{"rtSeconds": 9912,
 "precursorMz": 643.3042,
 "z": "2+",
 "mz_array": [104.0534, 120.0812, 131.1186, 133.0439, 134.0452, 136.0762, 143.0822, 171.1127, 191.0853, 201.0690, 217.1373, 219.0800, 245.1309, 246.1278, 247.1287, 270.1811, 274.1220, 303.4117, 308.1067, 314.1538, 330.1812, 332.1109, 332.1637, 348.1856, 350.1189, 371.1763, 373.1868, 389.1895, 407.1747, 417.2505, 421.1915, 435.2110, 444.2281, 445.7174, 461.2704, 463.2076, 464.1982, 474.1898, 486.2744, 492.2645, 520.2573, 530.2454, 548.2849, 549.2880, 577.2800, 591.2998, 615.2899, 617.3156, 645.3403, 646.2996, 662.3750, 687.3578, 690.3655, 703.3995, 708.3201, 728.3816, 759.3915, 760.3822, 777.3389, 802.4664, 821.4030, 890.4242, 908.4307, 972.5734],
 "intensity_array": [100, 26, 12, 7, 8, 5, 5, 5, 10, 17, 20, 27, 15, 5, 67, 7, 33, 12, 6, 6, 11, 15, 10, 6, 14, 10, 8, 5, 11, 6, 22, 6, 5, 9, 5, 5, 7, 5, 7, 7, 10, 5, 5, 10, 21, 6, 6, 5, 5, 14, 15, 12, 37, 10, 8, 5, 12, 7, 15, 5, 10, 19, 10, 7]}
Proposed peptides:
- LC[Carbamidomethyl]FVGLMSMID - 99%
PTMs: carbamidomethylation on C2; Elemental formula: C56H92N12O16S3; Precursor mass error: +1.7 ppm; Matched intensity: 69%; Bonds covered: 9 of 10; Peptide ends: one end was not made by the enzyme; Order not shown by the fragments: L1-C2
Fragment matches:
* 134.0452 = y1
* 247.1287 = y2
* 274.1220 = b2
* 421.1915 = b3
* 520.2573 = b4
* 577.2800 = b5
* 690.3655 = b6
* 821.4030 = b7
* 908.4307 = b8
* 890.4242 = b8-H2O
* 246.1278 = a2
* 492.2645 = a4
* 549.2880 = a5
* 171.1127 = int(GL)
* 191.0853 = int(MS-CO)
* 201.0690 = int(MS-H2O)
* 217.1373 = int(LM-CO)
* 219.0800 = int(MS)
* 245.1309 = int(LM)
* 270.1811 = int(VGL)
* 308.1067 = int(C[Carbamidomethyl]F)
* 314.1538 = int(LMS-H2O)
* 332.1109 = int(MSM-H2O)
* 332.1637 = int(LMS)
* 350.1189 = int(MSM)
* 407.1747 = int(C[Carbamidomethyl]FV)
* 417.2505 = int(FVGL)
* 463.2076 = int(LMSM)
* 464.1982 = int(C[Carbamidomethyl]FVG)
* 104.0534 = imm. M
* 120.0812 = imm. F
* 133.0439 = imm. C(cam)

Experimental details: The sample originates from Homo sapiens. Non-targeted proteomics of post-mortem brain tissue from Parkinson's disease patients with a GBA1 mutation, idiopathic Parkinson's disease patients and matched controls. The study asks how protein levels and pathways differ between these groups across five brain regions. Tissue lysed in 5% SDS, S-Trap digestion with trypsin, nanoUPLC C18 (T3 HSS) 150 min gradient, Q Exactive HFX, data-dependent acquisition Top20. Conditions of this sample: material: brain tissue; clinical group: idiopathic Parkinson's disease. Proteolytic enzyme: trypsin. The data were collected using HCD fragmentation.